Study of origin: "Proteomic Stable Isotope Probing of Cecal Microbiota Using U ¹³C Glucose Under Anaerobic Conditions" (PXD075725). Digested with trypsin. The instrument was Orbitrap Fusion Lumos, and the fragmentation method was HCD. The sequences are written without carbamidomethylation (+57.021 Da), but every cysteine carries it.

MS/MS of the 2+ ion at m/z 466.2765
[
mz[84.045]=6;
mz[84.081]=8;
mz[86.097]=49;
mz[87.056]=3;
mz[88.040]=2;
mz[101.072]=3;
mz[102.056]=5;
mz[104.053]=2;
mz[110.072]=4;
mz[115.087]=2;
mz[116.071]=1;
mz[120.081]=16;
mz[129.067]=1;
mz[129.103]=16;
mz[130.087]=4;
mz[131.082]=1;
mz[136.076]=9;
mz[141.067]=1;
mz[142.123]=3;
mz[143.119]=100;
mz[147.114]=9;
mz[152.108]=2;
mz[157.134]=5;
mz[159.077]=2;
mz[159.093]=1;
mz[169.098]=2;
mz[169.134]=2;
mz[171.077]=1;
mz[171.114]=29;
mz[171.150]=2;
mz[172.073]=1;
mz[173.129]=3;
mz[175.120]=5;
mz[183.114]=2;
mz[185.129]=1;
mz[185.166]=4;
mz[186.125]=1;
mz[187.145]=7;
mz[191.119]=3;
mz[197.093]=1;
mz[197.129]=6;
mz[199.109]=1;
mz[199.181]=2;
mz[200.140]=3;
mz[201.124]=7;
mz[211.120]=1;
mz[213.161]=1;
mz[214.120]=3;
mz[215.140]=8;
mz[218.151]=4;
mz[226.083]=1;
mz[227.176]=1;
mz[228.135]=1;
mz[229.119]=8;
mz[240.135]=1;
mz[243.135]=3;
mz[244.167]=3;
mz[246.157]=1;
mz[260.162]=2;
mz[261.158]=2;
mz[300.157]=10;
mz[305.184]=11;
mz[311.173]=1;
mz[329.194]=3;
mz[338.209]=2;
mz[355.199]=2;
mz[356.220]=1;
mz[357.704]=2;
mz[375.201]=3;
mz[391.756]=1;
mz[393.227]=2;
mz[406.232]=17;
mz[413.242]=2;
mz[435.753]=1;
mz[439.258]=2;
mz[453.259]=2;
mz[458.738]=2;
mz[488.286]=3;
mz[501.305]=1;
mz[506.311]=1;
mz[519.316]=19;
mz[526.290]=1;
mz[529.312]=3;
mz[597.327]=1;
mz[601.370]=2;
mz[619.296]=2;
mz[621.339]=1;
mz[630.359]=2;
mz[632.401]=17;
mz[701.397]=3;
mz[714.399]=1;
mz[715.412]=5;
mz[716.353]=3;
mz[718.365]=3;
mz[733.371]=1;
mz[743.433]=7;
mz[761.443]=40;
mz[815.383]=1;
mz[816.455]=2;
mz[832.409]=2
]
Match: AVEILTSAK (prob. 99%)
Elemental formula: C41H74N10O14; Calculated mass: 930.5386 Da; Explained intensity: 72%; Backbone bonds with an ion: 7 of 8
Annotated peaks:
84.05	Imm-E-H2O
84.08	Imm-K-NH3
86.10	Imm-L/I
102.06	Imm-E
129.10	y1-H2O
130.09	y1-NH3
131.08	internal SA-CO
141.07	internal SA-H2O
143.12	a2
147.11	y1
159.08	internal SA
171.11	b2
187.15	internal LT-CO
197.13	internal LT-H2O
199.18	internal IL-CO
200.14	y2-H2O
201.12	y2-NH3
215.14	internal LT
218.15	y2
227.18	internal IL
229.12	internal VE
243.14	internal EI
260.16	y5 2+
300.16	b3
305.18	y3
338.21	internal EIL-H2O
356.22	internal EIL
406.23	y4
413.24	b4
501.31	y5-H2O
519.32	y5
632.40	y6
743.43	y7-H2O
761.44	y7